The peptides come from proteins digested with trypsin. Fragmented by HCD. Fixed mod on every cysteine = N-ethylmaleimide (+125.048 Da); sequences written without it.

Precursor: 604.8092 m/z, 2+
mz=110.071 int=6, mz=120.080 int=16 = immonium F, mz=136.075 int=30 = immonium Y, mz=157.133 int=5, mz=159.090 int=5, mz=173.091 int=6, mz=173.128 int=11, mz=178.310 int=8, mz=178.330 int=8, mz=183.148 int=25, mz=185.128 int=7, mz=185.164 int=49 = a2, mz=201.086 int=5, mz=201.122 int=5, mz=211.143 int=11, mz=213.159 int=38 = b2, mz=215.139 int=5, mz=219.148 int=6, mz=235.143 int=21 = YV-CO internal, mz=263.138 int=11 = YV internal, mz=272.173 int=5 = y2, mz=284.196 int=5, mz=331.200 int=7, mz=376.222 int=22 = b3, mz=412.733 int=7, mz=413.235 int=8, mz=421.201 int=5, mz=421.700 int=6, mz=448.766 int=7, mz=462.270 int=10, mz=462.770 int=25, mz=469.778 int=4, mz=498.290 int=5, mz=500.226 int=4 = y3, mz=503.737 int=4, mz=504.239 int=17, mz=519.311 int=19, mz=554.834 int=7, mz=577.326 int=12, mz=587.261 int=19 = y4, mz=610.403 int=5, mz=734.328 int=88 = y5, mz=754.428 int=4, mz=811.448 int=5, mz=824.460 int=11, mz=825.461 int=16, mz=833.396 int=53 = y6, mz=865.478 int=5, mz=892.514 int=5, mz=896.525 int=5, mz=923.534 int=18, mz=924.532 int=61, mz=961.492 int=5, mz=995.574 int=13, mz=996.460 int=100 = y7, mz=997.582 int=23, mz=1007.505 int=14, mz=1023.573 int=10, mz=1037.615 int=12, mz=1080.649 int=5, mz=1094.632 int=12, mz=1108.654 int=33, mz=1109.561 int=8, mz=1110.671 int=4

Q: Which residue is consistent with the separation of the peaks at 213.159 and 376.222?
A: The step is 163.063; tyrosine (Y) has residue mass 163.063 and matches it.

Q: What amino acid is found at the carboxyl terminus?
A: Arginine, symbol R.

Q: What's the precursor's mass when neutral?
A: Neutral mass: 1207.604 Da; formula: (m/z − 1.00728) × 2.

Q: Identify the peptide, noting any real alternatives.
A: VLYVFSCPR
Match probability: 99%

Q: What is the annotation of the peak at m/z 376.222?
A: Assignment for m/z 376.222: b3, i.e. the first 3 residues (VLY), charge 1+.

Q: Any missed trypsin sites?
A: None were missed.

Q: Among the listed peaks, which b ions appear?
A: b2 and b3.

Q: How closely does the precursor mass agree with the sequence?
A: A theoretical m/z of 604.8103 puts the error at -1.8 ppm.